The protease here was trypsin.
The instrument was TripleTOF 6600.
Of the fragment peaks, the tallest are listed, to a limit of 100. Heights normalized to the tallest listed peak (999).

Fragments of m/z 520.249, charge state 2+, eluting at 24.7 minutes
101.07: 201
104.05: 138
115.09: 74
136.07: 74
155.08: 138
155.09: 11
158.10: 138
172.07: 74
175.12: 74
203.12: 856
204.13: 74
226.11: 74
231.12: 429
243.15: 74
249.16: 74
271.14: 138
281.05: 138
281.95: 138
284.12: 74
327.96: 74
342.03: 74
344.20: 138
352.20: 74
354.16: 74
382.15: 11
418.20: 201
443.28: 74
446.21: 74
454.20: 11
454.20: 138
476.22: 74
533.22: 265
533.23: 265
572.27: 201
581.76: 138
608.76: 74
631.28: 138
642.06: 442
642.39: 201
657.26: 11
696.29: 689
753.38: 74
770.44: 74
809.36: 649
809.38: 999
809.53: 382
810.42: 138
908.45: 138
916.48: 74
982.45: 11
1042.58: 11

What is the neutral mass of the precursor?
It is 1038.483 Da, since (m/z − 1.00728) × 2 gives that value.

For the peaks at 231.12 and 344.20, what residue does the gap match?
The gap equals 113.08 and corresponds to leucine or isoleucine (L/I), which has a residue mass of 113.08.

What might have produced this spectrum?
MVIYDNER
Estimated probability: 0.99

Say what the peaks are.
104.05 -> Imm-M; 175.12 -> y1; 203.12 -> a2; 231.12 -> b2; 344.20 -> b3; 418.20 -> y3; 446.21 -> y7-17(2+); 533.23 -> y4; 696.29 -> y5; 809.38 -> y6; 908.45 -> y7

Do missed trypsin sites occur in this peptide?
Zero missed sites.

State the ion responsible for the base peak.
Ion y6 is the peak at m/z 809.38: the last 6 residues (IYDNER), charge 1+.

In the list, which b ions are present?
b2 and b3.

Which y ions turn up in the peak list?
y1, y3, y4, y5, y6 and y7.